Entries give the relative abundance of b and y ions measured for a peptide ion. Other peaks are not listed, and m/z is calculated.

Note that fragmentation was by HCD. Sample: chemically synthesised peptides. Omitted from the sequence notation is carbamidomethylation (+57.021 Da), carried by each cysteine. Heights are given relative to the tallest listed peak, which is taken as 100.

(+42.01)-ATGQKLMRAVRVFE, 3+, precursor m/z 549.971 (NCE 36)
148.060 5 y1
215.103 5 b2
295.129 4 y2
438.756 3 y7^2+
504.276 10 y8^2+
560.818 32 y9^2+
624.866 45 y10^2+
688.895 31 y11^2+
717.406 100 y12^2+
720.404 8 y6
750.927 3 b13^2+
767.930 89 y13^2+

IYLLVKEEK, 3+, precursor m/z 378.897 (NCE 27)
147.113 8 y1
267.150 2 y4^2+
276.155 15 y2
277.155 57 b2
316.684 4 y5^2+
373.226 23 y6^2+
390.239 14 b3
405.198 14 y3
429.768 43 y7^2+
430.268 23 b7^2+
511.300 54 y8^2+
533.293 34 y4
632.361 62 y5
745.445 100 y6
858.529 16 y7
859.529 8 b7

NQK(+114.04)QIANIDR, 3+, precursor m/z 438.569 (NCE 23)
175.119 8 y1
202.119 1 y3^2+
243.109 13 b2
259.140 3 y4^2+
290.146 12 y2
294.659 6 y5^2+
307.156 9 b4^2+
351.201 4 y6^2+
363.698 8 b5^2+
399.217 8 b6^2+
403.230 30 y3
415.230 2 y7^2+
456.238 2 b7^2+
485.247 6 b3
517.273 100 y4
536.299 38 y8^2+
588.310 64 y5
600.328 8 y9^2+
613.305 19 b4
701.394 15 y6
726.389 5 b5
797.426 2 b6
829.453 1 y7

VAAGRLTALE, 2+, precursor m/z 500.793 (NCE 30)
148.060 65 y1
171.113 58 b2
242.150 4 b3
261.145 33 y2
332.182 2 y3
335.206 4 b7^2+
370.724 8 b8^2+
415.740 1 y8^2+
427.266 1 b9^2+
451.259 1 y9^2+
455.272 4 b5
568.357 3 b6
669.404 12 b7
702.414 1 y6
740.441 77 b8
759.436 16 y7
830.473 100 y8
853.525 37 b9
901.510 44 y9

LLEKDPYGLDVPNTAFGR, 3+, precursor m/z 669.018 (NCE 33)
175.119 3 y1
227.175 12 b2
232.140 3 y2
356.218 2 b3
379.209 7 y3
381.698 25 y7^2+
431.233 3 y8^2+
450.246 8 y4
484.313 2 b4
551.294 13 y5
572.798 2 b10^2+
599.340 11 b5
665.337 17 y6
696.393 1 b6
762.389 100 y7
859.456 4 b7
861.458 6 y8
916.477 8 b8
976.485 7 y9
1029.562 2 b9
1144.589 12 b10
1146.590 4 y11
1243.657 3 b11

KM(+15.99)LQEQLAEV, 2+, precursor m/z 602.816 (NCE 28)
118.086 15 y1
247.129 26 y2
276.138 5 b2
318.166 12 y3
323.665 6 b5^2+
387.694 40 b6^2+
389.222 10 b3
431.250 8 y4
444.236 41 b7^2+
479.755 25 b8^2+
517.280 17 b4
544.276 11 b9^2+
646.323 19 b5
774.381 82 b6
887.466 81 b7
958.503 100 b8
1087.545 32 b9

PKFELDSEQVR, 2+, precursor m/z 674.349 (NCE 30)
175.119 16 y1
226.155 29 b2
274.187 5 y2
373.223 10 b3
402.246 10 y3
502.266 8 b4
531.289 3 y4
615.350 9 b5
618.321 51 y5
730.377 12 b6
733.348 52 y6
817.409 3 b7
846.432 56 y7
946.452 6 b8
975.474 80 y8
1074.510 5 b9
1122.543 100 y9
1173.579 5 b10

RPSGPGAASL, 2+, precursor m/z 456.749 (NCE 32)
132.102 54 y1
219.134 74 y2
254.161 7 b2
276.648 2 b6^2+
290.171 2 y3
312.167 25 b7^2+
341.193 2 b3
347.685 17 b8^2+
391.201 10 b9^2+
398.215 6 b4
515.282 1 y6
552.289 20 b6
623.326 71 b7
694.363 100 b8
781.395 51 b9

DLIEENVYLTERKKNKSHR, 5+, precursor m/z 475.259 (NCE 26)
175.119 6 y1
229.118 15 b2
342.202 5 b3
385.225 1 y6^2+
399.210 3 y3
428.581 10 y10^3+
466.276 49 y11^3+
471.245 9 b4
520.630 100 y12^3+
527.323 4 y8^2+
553.653 15 y13^3+
591.667 13 y14^3+
591.844 3 y9^2+
600.288 4 b5
634.682 24 y15^3+
641.348 3 y5
642.368 13 y10^2+
677.696 18 y16^3+
698.910 8 y11^2+
714.330 6 b6
780.442 6 y12^2+
813.399 3 b7